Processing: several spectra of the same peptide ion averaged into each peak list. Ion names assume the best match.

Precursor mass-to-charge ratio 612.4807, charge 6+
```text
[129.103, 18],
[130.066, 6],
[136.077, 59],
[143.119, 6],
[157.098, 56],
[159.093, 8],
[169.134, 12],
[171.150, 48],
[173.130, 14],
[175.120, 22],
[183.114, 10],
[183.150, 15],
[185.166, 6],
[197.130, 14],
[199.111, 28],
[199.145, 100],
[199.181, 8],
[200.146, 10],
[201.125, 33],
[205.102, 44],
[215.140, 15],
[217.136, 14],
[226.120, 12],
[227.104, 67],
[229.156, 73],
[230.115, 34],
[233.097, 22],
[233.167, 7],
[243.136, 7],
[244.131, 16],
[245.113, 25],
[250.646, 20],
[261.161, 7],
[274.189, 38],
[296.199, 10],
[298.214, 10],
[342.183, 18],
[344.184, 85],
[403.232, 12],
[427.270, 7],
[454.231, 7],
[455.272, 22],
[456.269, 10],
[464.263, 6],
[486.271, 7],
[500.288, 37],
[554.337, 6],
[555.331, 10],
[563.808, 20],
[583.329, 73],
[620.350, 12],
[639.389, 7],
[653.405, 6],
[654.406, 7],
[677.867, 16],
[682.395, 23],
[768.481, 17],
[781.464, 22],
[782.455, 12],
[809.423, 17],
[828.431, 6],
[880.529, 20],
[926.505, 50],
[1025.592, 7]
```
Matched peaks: 159.093 = imm(W) | 175.120 = y1 | 205.102 = a2 | 233.097 = b2 | 250.646 = y4 2+ | 274.189 = y2 | 403.232 = y3 | 500.288 = y4 | 563.808 = y9 2+ | 620.350 = y10 2+ | 677.867 = y11 2+
ID: TMLFNIHTLDWDDKMLEVLDIPREMLPEVR
Certainty: strong, 90%
PTMs: none | Theoretical neutral mass: 3668.8405 Da | Share of listed intensity explained: 17% | Bonds covered: 8 of 29 | From protein: Glycerol kinase (glpK, P0A6F3) | Organism: Escherichia coli | Stretches of unproven order: T1-M2, L3-L19, P22-L26

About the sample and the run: The sample was taken from Escherichia coli. The spectra were recorded with HCD fragmentation.